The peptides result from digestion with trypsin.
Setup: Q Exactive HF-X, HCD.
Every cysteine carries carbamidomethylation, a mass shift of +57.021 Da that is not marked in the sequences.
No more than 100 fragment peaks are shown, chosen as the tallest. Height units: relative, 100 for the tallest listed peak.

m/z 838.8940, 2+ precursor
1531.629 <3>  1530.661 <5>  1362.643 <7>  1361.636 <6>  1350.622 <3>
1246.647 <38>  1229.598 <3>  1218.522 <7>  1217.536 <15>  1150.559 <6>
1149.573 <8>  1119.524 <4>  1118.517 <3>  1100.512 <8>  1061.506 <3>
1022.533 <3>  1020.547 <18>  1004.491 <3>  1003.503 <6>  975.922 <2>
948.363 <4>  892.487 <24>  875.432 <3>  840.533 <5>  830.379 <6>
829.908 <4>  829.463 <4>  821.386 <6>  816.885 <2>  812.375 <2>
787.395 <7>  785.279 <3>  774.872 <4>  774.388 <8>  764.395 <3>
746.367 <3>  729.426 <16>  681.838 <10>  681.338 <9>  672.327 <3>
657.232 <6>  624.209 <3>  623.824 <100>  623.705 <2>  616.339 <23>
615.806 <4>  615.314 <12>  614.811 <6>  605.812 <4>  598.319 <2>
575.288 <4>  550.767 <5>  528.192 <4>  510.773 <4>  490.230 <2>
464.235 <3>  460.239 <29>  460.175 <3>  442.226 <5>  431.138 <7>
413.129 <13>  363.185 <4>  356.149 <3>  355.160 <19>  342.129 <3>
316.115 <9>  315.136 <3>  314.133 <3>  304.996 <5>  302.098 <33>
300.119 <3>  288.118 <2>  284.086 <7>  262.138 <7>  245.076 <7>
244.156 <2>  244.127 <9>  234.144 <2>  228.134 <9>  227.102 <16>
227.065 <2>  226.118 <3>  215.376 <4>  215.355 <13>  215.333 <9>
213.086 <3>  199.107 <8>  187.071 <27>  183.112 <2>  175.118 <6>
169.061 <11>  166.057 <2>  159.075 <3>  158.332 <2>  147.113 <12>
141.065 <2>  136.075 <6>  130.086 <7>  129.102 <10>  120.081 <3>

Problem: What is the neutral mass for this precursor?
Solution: 1675.773 Da = 2 × (m/z − 1.00728).

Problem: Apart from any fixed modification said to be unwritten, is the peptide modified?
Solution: Yes, modified as follows: acetylation on the N-terminus.

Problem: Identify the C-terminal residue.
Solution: Residue: lysine (K).

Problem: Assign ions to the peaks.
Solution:
y10++ 623.82
y10 1246.65
int(GED) 302.10
y4 460.24
b2 187.07
y7 892.49
y5 616.34
int(PEQ) 355.16
y8 1020.55
int(PE) 227.10
y6 729.43
b10 1217.54
b4-H2O 413.13
y1 147.11
y10-NH3++ 615.31
b2-H2O 169.06
y1-H2O 129.10
y11++ 13C 681.84
y11++ 681.34
b3 316.12
y2-H2O 244.13
y9 1149.57
int(PT) 199.11
y2 262.14
b4 431.14
y1-NH3 130.09
int(GED-H2O) 284.09
int(ED) 245.08
y8-NH3 1003.50
precursor-NH3++ 830.38
y10-H2O++ 614.81
b6 657.23
Y immonium 136.08
y4-H2O 442.23
b13 1530.66
y8++ 510.77
y3 363.19
y9++ 575.29
b5 528.19
b8 948.36
int(DP) 213.09
a2 159.08
int(EDP) 342.13
y11-H2O++ 672.33
b7 785.28
y10-NH3 1229.60
int(PTD) 314.13
a3 288.12
int(ED-H2O) 227.07
y5-H2O 598.32

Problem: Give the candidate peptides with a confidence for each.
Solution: {"(+42.01)-SGEDPEQYLRPTDK": 0.99}

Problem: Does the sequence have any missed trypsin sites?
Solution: It has none.